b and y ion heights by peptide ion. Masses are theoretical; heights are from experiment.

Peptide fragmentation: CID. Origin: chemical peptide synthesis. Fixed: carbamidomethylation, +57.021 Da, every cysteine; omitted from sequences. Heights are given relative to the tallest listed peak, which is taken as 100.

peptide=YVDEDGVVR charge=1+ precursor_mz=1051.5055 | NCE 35
373.256 1 y3
430.277 100 y4
545.304 21 y5
622.235 2 b5
674.347 97 y6
679.257 2 b6
778.325 5 b7
789.374 9 y7
877.394 4 b8
888.442 2 y8

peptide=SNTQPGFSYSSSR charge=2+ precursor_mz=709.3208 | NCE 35
303.130 4 b3
349.183 1 y3
431.188 11 b4
436.215 3 y4
494.230 2 y9(2+)
528.241 1 b5
558.259 3 y10(2+)
599.278 6 y5
608.783 7 y11(2+)
665.805 1 y12(2+)
686.310 10 y6
732.331 4 b7
819.363 1 b8
833.379 2 y7
890.400 2 y8
982.427 1 b9
987.453 100 y9
1115.512 3 y10

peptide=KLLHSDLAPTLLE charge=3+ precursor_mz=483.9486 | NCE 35
148.060 28 y1
261.145 26 y2
439.758 2 b8(2+)
538.809 7 b10(2+)
572.329 3 y5
595.351 100 b11(2+)
643.366 17 y6
651.893 90 b12(2+)
878.509 2 b8

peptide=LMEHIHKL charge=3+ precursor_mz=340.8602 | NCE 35
132.102 1 y1
245.132 5 b2
255.674 2 y4(2+)
256.120 1 b4(2+)
260.197 2 y2
324.203 3 y5(2+)
388.724 33 y6(2+)
397.256 4 y3
445.239 7 b7(2+)
454.245 100 y7(2+)
510.340 1 y4
511.233 3 b4

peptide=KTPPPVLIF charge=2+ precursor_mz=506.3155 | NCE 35
166.086 6 y1
230.150 4 b2
279.170 10 y2
327.203 1 b3
367.234 18 b7(2+)
392.254 3 y3
424.255 100 b4
588.376 1 y5
620.377 5 b6
685.428 3 y6
733.461 35 b7
782.481 9 y7
846.545 18 b8

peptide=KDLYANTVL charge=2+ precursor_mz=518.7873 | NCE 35
231.170 3 y2
244.129 2 b2
260.642 1 b4(2+)
332.218 2 y3
357.213 2 b3
403.706 10 b7(2+)
446.261 6 y4
453.240 100 b8(2+)
591.314 7 b5
680.361 3 y6
705.357 5 b6
793.445 3 y7
806.404 21 b7
905.473 52 b8

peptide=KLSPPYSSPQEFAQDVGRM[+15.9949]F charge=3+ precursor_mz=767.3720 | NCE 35
242.186 1 b2
313.122 13 y2
329.218 10 b3
426.271 10 b4
430.729 3 b8(2+)
434.703 10 y7(2+)
469.223 19 y3
470.221 12 y8(2+)
526.244 68 y4
543.285 12 b10(2+)
543.755 7 y9(2+)
607.806 25 b11(2+)
625.313 35 y5
672.306 16 y11(2+)
681.340 40 b12(2+)
686.387 21 b6
716.859 51 b13(2+)
720.832 31 y12(2+)
740.340 66 y6
773.419 9 b7
780.888 18 b14(2+)
807.865 9 y14(2+)
838.402 53 b15(2+)
860.451 18 b8
868.398 41 y7
887.936 84 b16(2+)
889.396 24 y15(2+)
916.447 25 b17(2+)
937.923 4 y16(2+)
939.435 28 y8
986.449 29 y17(2+)
994.497 100 b18(2+)
1029.965 9 y18(2+)
1068.015 31 b19(2+)
1085.563 9 b10
1086.504 16 y9
1214.605 24 b11
1215.546 13 y10
1361.674 1 b12
1432.711 4 b13

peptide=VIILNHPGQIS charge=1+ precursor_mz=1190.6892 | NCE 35
501.267 11 y5
553.371 2 b5
638.326 8 y6
690.430 52 b6
752.369 8 y7
787.482 1 b7
844.504 6 b8
865.453 9 y8
972.562 48 b9
978.537 9 y9
1085.647 100 b10